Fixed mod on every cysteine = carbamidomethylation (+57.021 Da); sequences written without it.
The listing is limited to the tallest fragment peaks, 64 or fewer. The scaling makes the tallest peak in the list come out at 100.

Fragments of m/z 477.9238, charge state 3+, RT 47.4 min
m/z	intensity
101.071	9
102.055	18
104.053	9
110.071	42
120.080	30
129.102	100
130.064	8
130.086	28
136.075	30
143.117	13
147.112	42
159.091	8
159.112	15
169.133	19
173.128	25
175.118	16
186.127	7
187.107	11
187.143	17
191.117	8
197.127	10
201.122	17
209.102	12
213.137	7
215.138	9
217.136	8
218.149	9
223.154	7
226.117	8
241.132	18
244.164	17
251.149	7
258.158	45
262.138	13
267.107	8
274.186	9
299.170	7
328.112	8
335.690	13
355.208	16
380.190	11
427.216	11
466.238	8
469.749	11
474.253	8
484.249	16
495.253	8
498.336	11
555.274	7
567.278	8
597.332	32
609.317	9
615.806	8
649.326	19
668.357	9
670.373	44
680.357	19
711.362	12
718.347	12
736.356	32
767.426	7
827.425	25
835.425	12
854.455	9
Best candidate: TLRYDSVLEHAK
How sure: 0.99
PTMs: none
Chemical formula: C63H102N18O20
Theoretical neutral mass: 1430.7518 Da
Mass error: -1.5 ppm
Matched intensity: 47%
Backbone bonds with an ion: 8 of 11
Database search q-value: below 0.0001
From protein: Selenoprotein J (selenoj, A0A671Y2R8)
Protein positions: 300-311
Species: Sparus aurata
Fragment annotation: y(1) (147.112); y(2) (218.149); y(3) (355.208); y(4) (484.249); y(5) (597.332); y(5) 2+ (299.170); y(10) 2+ (609.317); b(2) (215.138); b(5) (649.326); b(6) (736.356); b(7) (835.425); y(1)-H2O (129.102); y(1)-NH3 (130.086); y(2)-NH3 (201.122); y(4)-H2O (466.238); b(2)-H2O (197.127); b(6)-H2O (718.347); a(2) (187.143); int LEH (380.190); imm E (102.055); imm H (110.071); imm Y (136.075)

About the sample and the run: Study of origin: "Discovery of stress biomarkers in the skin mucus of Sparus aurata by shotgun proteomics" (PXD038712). Taxon: Sparus aurata. The sample: material: skin mucus; treatment: hypoxia. Proteolytic enzyme: trypsin. Measurements were performed with Q Exactive as the instrument.